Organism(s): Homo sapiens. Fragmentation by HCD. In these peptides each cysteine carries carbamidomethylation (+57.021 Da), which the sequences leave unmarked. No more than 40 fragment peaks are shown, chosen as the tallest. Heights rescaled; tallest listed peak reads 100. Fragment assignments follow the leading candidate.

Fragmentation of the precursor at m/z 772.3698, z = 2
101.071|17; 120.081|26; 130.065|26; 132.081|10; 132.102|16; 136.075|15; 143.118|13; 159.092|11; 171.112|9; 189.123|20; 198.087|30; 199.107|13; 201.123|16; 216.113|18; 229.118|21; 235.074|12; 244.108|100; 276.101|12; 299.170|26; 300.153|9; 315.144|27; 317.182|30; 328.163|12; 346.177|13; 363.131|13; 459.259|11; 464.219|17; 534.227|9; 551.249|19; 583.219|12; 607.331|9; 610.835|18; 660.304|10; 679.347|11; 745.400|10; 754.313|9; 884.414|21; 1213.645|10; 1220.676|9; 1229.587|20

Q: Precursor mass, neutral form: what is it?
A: That works out to 1542.725 Da: (m/z − 1.00728) × 2.

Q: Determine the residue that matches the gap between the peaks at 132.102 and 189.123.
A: That is a gap of 57.021, so it matches glycine (G) (residue mass 57.021).

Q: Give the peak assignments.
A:
y1 +L	132.102
y2 +G	189.123
y3 +Q	317.182
y4 +M(ox)	464.219
y5 +S	551.249
y8 +LGY	884.414
y11 +PTF	1229.587
b2 +GW	244.108
b3 +A	315.144
y2-18	171.112
y3-18	299.170
y3-17	300.153
y5-17	534.227
y7-17	754.313
a2	216.113
int. PT	199.107
int. SM(ox)	235.074
int. M(ox)Q	276.101
int. PTF-18	328.163
int. PTF	346.177
int. SM(ox)Q	363.131
int. PTFL	459.259
int. PTFLGY	679.347
imm. Q	101.071
imm. F	120.081
imm. Y	136.075
imm. W	159.092

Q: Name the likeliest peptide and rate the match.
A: GWAPTFLGYSM(ox)QGL
Confidence in the match: confident
Other contenders: none